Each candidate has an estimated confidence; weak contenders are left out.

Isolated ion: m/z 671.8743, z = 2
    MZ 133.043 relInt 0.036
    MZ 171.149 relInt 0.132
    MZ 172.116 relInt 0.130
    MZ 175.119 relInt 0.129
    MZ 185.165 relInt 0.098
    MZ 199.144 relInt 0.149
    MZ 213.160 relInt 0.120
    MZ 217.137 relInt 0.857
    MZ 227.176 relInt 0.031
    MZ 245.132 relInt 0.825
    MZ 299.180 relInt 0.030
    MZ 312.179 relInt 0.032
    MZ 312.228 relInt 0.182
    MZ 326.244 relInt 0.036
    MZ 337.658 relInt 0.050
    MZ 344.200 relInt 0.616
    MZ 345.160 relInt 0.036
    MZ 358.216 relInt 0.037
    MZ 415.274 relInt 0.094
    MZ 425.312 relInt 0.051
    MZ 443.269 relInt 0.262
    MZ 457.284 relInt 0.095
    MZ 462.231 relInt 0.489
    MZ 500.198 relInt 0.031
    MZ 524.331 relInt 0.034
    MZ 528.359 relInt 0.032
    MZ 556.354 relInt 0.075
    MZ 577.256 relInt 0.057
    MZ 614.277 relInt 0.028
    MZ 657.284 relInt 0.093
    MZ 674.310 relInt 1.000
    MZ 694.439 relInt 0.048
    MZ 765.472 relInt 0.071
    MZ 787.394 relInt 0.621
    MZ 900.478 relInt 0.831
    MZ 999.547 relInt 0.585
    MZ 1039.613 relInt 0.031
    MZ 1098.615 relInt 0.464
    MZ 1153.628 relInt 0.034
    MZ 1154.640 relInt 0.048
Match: MIVVILPDTGER
Confidence in the match: very high
Elemental formula: C59H103N15O18S | Calculated mass: 1341.7326 Da | Bond coverage: 8 of 11 | Source protein: Cysteine synthase (cysK, A0A857DJE8) | Species: Dehalobacter restrictus | Residues whose order the peaks leave open: M1-I2, T9-E11
Peak assignments: 171.149 internal VV-CO, 175.119 y_1, 185.165 internal IV-CO, 199.144 internal VV, 213.160 internal IV, 217.137 a_2, 227.176 internal IL, 245.132 b_2, 312.228 internal IVV, 326.244 internal VIL, 337.658 y_6^2, 344.200 b_3, 415.274 a_4, 425.312 internal IVVI, 443.269 b_4, 462.231 y_4, 500.198 internal PDTGE, 528.359 a_5, 556.354 b_5, 577.256 y_5, 657.284 y_6-NH3, 674.310 y_6, 787.394 y_7, 900.478 y_8, 999.547 y_9, 1098.615 y_10

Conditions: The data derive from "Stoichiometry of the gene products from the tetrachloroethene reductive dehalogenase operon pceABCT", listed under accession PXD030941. The sample originates from Dehalobacter restrictus. Digest: trypsin. Note that the data were acquired on Orbitrap Exploris 480 with HCD fragmentation.